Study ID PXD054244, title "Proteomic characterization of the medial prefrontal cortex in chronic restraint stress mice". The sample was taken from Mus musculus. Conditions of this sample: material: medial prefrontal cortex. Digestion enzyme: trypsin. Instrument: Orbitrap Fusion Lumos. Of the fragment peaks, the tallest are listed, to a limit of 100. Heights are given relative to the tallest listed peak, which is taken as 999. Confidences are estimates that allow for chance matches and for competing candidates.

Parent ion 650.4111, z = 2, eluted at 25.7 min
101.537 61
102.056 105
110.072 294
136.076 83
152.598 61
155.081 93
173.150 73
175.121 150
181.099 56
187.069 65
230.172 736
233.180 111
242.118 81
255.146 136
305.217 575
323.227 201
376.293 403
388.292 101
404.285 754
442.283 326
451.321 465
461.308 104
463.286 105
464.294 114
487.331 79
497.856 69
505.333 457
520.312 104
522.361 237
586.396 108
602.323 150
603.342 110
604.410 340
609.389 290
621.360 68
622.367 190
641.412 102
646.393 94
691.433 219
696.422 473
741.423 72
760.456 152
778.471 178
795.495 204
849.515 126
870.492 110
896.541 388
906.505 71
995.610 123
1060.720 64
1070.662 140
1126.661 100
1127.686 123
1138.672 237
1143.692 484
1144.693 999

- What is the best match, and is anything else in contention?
  * (+304.21)-VTVSSAK(+304.21) (prob. 99%)

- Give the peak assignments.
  [(451.321, "y1"), (522.361, "y2"), (609.389, "y3"), (696.422, "y4"), (795.495, "y5"), (896.541, "y6"), (404.285, "b1"), (505.333, "b2"), (604.410, "b3"), (691.433, "b4"), (778.471, "b5"), (849.515, "b6"), (586.396, "b3-H2O"), (760.456, "b5-H2O"), (376.293, "a1"), (641.412, "parent-H2O++"), (305.217, "tag ion")]